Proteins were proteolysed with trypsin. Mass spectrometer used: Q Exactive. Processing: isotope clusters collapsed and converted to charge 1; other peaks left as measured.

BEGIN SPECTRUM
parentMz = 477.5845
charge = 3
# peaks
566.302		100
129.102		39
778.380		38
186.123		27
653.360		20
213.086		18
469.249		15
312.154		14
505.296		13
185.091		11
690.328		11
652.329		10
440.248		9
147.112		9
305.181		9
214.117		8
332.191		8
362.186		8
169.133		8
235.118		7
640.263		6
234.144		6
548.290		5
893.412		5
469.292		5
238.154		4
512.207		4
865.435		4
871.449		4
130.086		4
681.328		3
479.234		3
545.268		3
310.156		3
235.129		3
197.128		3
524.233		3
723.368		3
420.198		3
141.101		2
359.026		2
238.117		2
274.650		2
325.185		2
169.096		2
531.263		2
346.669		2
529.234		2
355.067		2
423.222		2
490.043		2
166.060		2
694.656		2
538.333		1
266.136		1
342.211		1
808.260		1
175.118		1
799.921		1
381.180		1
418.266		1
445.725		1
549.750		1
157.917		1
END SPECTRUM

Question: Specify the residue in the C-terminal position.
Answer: K, lysine.

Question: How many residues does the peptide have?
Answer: The peptide has 13 residues.

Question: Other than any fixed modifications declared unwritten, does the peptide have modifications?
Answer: None to report.

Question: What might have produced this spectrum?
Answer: NVKPVDPDPHGQK
Posterior probability: 99%

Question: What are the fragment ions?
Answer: 129.102 is y1-18 | 130.086 is y1-17 | 147.112 is y1 | 169.133 is internal PV-28 | 185.091 is internal DP-28 | 186.123 is a2 | 197.128 is internal PV | 213.086 is internal DP | 214.117 is b2 | 235.118 is internal PH | 235.129 is y4^2 | 312.154 is internal PVD | 325.185 is b3-17 | 332.191 is y3 | 342.211 is b3 | 381.180 is y7-17^2 | 420.198 is internal PHGQ | 440.248 is internal KPVD | 469.249 is y4 | 524.233 is internal PVDPD | 538.333 is b5 | 545.268 is y10^2 | 566.302 is y5 | 653.360 is b6 | 681.328 is y6 | 778.380 is y7 | 865.435 is b8 | 893.412 is y8